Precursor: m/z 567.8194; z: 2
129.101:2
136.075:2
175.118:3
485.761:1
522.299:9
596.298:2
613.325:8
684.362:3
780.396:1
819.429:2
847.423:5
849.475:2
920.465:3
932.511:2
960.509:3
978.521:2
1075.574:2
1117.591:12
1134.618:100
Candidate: REVLDAYLR
Probability: 99%
Formula: C50H83N15O15
Intensity explained: 87%
Source protein: Geranylgeranyl diphosphate reductase, chloroplastic (CHLP, Q9CA67)
Location: 147-155
Species: Arabidopsis thaliana
Observed mass: 1133.624 Da
Residues the ladder does not order: V3-D5
Peak assignments:
129.101:2 [?]
136.075:2 [imm Y]
175.118:3 [y1]
485.761:1 [?]
522.299:9 [y4]
596.298:2 [b5-NH3]
613.325:8 [b5]
684.362:3 [b6]
780.396:1 [?]
819.429:2 [a7]
847.423:5 [b7]
849.475:2 [y7]
920.465:3 [?]
932.511:2 [a8]
960.509:3 [b8]
978.521:2 [y8]
1075.574:2 [?]
1117.591:12 [?]
1134.618:100 [p]

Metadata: The sample analysed here came from Arabidopsis thaliana. Digested with trypsin. Acquisition instrument: Q Exactive. These are deconvoluted peaks, so an ion of higher charge, the precursor included, can appear at its 1+ m/z.